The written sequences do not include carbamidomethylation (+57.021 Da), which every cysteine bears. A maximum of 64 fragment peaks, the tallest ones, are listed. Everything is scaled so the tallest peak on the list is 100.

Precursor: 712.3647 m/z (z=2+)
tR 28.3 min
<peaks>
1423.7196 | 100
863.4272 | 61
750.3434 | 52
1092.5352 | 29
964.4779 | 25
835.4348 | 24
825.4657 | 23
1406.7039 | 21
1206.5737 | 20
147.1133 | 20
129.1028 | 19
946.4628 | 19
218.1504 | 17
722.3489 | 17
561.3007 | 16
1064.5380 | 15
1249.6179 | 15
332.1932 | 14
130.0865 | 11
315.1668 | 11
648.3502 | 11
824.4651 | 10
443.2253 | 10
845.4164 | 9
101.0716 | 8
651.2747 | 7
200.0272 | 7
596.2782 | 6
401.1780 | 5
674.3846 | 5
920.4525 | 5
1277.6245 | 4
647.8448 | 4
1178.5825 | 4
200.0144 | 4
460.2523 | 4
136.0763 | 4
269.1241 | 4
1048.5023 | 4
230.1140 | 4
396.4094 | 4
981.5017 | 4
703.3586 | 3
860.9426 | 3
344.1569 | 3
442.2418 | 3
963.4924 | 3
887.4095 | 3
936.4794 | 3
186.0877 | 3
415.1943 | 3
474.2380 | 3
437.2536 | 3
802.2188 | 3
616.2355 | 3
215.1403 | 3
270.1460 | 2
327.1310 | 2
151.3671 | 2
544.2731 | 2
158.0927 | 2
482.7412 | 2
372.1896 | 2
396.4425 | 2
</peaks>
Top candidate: ERDYSVITQNAK
Match probability: 0.99
Other possibilities: none close
Formula: C60H98N18O22
Error: +3.2 ppm
Matched intensity: 82%
Cleavages seen: 9 of 11
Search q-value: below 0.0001
From protein: ribose-phosphate diphosphokinase (prs, A0A0B7GTB7)
Position in protein: 270-281
Measured neutral mass: 1422.715 Da
Residues the ladder does not order: R2-D3, Y4-S5
Marked peaks:
<peaks>
1423.7196 | 100 parent
863.4272 | 61 b7
750.3434 | 52 b6
1092.5352 | 29 b9
964.4779 | 25 b8
835.4348 | 24 a7
825.4657 | 23 none
1406.7039 | 21 none
1206.5737 | 20 b10
147.1133 | 20 y1
129.1028 | 19 y1-H2O
946.4628 | 19 b8-H2O
218.1504 | 17 y2
722.3489 | 17 a6
561.3007 | 16 y5
1064.5380 | 15 a9
1249.6179 | 15 a11
332.1932 | 14 y3
130.0865 | 11 y1-NH3
315.1668 | 11 y3-NH3
648.3502 | 11 none
824.4651 | 10 none
443.2253 | 10 y4-NH3
845.4164 | 9 b7-H2O
101.0716 | 8 imm. Q
651.2747 | 7 b5
200.0272 | 7 none
596.2782 | 6 none
401.1780 | 5 b3
674.3846 | 5 y6
920.4525 | 5 none
1277.6245 | 4 b11
647.8448 | 4 y11²⁺
1178.5825 | 4 a10
200.0144 | 4 none
460.2523 | 4 y4
136.0763 | 4 imm. Y
269.1241 | 4 b2-NH3
1048.5023 | 4 none
230.1140 | 4 TQ internal
396.4094 | 4 none
981.5017 | 4 none
703.3586 | 3 parent-H2O²⁺
860.9426 | 3 none
344.1569 | 3 TQN internal
442.2418 | 3 y4-H2O
963.4924 | 3 none
887.4095 | 3 none
936.4794 | 3 a8
186.0877 | 3 NA internal
415.1943 | 3 TQNA internal
474.2380 | 3 none
437.2536 | 3 none
802.2188 | 3 none
616.2355 | 3 none
215.1403 | 3 IT internal
270.1460 | 2 none
327.1310 | 2 none
151.3671 | 2 none
544.2731 | 2 y5-NH3
158.0927 | 2 NA-CO internal
482.7412 | 2 b8²⁺
372.1896 | 2 none
396.4425 | 2 none
</peaks>

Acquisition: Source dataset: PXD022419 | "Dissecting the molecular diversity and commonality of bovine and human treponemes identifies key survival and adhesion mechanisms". Conditions of this sample: organism: Treponema phagedenis; material: cell pellet. The digesting enzyme was trypsin. Acquisition was done on Q Exactive.